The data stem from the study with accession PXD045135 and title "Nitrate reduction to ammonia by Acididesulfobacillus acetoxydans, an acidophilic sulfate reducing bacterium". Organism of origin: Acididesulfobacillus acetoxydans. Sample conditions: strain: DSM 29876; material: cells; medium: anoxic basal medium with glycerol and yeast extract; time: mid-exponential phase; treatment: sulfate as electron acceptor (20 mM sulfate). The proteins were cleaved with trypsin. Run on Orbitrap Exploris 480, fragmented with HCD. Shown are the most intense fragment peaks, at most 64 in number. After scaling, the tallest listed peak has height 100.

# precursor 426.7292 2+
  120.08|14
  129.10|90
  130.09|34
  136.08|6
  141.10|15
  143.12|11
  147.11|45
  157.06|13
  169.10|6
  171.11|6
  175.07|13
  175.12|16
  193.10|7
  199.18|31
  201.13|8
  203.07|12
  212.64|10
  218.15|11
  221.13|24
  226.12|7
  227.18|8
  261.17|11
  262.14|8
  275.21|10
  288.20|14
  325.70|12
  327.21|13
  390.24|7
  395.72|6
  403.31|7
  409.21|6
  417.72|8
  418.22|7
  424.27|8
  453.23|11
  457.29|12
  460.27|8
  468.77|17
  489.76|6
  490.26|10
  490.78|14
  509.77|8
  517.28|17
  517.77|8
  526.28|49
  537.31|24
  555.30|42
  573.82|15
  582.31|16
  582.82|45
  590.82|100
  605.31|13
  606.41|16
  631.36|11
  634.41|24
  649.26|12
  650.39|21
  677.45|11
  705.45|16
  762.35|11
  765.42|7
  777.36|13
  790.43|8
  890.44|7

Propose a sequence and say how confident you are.
SDLFKDK (0.99)

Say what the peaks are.
mz,ion
120.08,imm(F)
129.10,y1-H2O
130.09,y1-NH3
147.11,y1
175.07,a2
203.07,b2
262.14,y2
325.70,y5^2
390.24,y3
417.72,prec-H2O^2
418.22,prec-NH3^2
537.31,y4
650.39,y5
765.42,y6